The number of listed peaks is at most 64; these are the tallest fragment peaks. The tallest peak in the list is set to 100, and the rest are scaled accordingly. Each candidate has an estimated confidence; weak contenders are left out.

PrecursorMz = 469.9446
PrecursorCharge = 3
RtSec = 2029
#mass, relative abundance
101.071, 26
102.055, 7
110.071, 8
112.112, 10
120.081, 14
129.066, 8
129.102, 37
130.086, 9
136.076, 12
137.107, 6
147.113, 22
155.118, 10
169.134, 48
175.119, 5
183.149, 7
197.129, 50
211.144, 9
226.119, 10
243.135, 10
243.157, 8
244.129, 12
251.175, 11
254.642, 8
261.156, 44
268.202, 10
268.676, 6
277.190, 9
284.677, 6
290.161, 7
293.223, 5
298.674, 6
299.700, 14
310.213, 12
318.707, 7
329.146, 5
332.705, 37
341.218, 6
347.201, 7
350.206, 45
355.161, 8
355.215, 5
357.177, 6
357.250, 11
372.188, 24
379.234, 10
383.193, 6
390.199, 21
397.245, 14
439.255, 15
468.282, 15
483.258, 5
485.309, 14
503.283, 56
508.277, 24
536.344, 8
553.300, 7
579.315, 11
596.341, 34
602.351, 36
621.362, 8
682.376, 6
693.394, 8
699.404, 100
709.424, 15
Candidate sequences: {"(+26)-LKEAQLPVIENK": "80%", "something else": "20%"}
Observed mass: 1406.812 Da
Labelled peaks:
147.113 → y1+
261.156 → y2+
390.199 → y3+
503.283 → y4+
602.351 → y5+
699.404 → y6+
350.206 → y6++
268.202 → b2+
397.245 → b3+
468.282 → b4+
596.341 → b5+
298.674 → b5++
709.424 → b6+
355.215 → b6++
129.102 → y1-H2O+
130.086 → y1-NH3+
244.129 → y2-NH3+
372.188 → y3-H2O+
682.376 → y6-NH3+
251.175 → b2-NH3+
379.234 → b3-H2O+
579.315 → b5-NH3+
290.161 → b5-NH3++
112.112 → a1+
169.134 → internal PV-CO
183.149 → internal LP-CO
197.129 → internal PV
211.144 → internal LP
243.135 → internal IE
310.213 → internal LPV
329.146 → internal EAQ
357.177 → internal IEN
439.255 → internal PVIE
553.300 → internal PVIEN
101.071 → Q immonium
102.055 → E immonium

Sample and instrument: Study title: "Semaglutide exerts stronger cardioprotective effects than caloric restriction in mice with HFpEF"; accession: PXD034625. The biological material was derived from Mus musculus. Recorded for this sample: material: blood plasma. Proteins were cut into peptides with trypsin. Ion dissociation was performed by HCD.